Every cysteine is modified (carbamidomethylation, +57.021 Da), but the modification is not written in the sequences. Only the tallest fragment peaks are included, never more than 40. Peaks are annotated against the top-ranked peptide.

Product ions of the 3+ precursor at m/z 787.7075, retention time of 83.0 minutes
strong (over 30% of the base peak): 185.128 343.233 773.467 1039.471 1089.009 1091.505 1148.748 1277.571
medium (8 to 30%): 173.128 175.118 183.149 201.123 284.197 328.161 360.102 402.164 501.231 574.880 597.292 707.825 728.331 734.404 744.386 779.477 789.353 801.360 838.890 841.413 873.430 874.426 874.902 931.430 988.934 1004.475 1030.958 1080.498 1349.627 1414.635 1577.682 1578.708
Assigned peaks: 343.233 y3 +PVK, 744.386 y7, 873.430 y8 +E, 1004.475 y9 +M, 1091.505 y10 +S, 1277.571 y11 +W, 1414.635 y12 +H, 707.825 y12 2+, 1577.682 y13 +Y, 789.353 y13 2+, 838.890 y14 2+ +V, 874.426 y15 2+ +A, 931.430 y16 2+ +N, 988.934 y17 2+ +D, 1039.471 y18 2+ +T, 1089.009 y19 2+ +V, 185.128 b2 +AL, 284.197 b3 +V, 1030.958 y18-NH3 2+, 1080.498 y19-NH3 2+, 597.292 b6-NH3, 173.128 int. VT-CO, 201.123 int. VT, 402.164 int. TDNA
Sequence: ALVTDNAVYHWSMEGESQPVK - very high, 99%
Backbone bonds with an ion: 14 of 20 | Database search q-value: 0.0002 | Precursor neutral mass: 2360.101 Da

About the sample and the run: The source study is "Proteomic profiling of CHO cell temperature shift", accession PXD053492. This one is from Cricetulus griseus. Enzyme: trypsin. Spectra were acquired by HCD fragmentation; the instrument was Orbitrap Eclipse.